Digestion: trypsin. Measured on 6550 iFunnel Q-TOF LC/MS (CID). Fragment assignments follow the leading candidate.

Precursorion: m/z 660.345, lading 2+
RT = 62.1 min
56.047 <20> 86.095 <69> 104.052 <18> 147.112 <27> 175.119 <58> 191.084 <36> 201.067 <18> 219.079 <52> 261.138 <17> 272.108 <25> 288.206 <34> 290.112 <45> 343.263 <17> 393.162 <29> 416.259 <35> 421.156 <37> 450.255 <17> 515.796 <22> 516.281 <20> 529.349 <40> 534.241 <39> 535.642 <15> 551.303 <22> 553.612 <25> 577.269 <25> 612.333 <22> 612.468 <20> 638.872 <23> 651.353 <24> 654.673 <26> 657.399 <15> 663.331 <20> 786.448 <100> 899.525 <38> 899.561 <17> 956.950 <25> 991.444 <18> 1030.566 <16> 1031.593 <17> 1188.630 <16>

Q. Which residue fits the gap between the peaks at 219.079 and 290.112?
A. It works out to 71.033, which fits alanine (A) (residue mass 71.037).

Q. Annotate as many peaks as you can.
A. [(86.095, "Imm-L/I"), (104.052, "Imm-M"), (175.119, "y1"), (191.084, "a2"), (201.067, "b2-H2O"), (219.079, "b2"), (272.108, "b3-H2O"), (288.206, "y2"), (290.112, "b3"), (393.162, "a4"), (416.259, "y3"), (421.156, "b4"), (515.796, "y8(2+)"), (529.349, "y4"), (534.241, "b5"), (551.303, "y9(2+)"), (657.399, "y5"), (786.448, "y6"), (899.525, "y7"), (1030.566, "y8"), (1188.630, "y10")]

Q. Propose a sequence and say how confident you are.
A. MSAMIEQLQIR [0.99]

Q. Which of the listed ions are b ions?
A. b2, b3, b4 and b5.